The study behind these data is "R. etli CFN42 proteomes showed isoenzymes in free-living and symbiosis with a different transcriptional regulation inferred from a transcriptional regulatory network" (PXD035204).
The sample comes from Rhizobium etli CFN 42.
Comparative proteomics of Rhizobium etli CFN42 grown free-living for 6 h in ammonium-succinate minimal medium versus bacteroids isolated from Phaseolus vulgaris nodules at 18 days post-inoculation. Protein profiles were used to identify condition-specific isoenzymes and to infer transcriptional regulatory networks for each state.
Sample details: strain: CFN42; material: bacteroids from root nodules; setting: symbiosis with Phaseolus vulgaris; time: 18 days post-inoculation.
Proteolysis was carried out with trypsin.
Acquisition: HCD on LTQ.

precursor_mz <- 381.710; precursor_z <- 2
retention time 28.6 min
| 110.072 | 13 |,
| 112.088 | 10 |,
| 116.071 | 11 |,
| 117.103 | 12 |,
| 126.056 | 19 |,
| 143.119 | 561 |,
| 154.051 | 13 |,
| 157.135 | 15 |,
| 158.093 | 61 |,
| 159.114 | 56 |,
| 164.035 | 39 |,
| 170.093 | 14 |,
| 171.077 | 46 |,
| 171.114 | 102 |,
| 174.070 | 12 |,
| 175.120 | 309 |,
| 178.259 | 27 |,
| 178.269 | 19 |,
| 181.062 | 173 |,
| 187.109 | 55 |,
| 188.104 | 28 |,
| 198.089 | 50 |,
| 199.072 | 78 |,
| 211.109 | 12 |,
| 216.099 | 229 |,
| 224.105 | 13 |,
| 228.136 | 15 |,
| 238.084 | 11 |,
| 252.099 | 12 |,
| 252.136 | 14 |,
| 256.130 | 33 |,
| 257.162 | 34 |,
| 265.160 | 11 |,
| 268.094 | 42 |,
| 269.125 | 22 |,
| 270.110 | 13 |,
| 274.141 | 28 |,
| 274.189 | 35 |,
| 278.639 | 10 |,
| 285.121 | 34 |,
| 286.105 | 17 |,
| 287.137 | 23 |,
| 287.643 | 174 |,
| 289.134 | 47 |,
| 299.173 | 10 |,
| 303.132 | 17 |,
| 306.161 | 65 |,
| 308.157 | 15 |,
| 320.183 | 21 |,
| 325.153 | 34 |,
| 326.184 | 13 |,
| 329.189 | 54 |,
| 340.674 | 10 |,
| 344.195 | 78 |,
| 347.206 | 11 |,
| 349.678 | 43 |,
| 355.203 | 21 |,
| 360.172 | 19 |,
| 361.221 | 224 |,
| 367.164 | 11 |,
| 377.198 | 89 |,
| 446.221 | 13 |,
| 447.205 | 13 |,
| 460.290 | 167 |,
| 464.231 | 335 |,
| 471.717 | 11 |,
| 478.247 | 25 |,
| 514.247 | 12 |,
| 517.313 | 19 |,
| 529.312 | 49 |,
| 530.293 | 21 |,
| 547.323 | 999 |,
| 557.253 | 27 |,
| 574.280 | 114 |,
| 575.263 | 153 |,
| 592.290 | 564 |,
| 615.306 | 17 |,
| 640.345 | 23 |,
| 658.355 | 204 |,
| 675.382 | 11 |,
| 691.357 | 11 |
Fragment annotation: {"y1": 175.12, "y2": 274.19, "y3": 361.22, "y4": 460.29, "y5": 547.32, "y6": 675.38, "b2": 216.10, "b3": 303.13, "y1-NH3": 158.09, "y2-NH3": 257.16, "y3-NH3": 344.20, "y5-H2O": 529.31, "y5-NH3": 530.29, "y5-H2O^2": 265.16, "y6-NH3": 658.36, "y6-H2O^2": 329.19, "b2-H2O": 198.09, "b2-NH3": 199.07, "b3-H2O": 285.12, "b3-NH3": 286.11, "a2": 188.10, "internal-SV-CO": 159.11, "internal-SV": 187.11, "internal-SVS-H2O": 256.13, "internal-SVS": 274.14, "immonium R-NH3": 112.09}
Likeliest peptide: SQSVSVR, probability 0.99
PTMs: none; Calculated mass: 761.4032 Da; Protein: Modulator of DNA gyrase protein (pmbA, Q2KBY4); Position in protein: 38-44; Taxon: Rhizobium etli; Measured neutral mass: 761.405 Da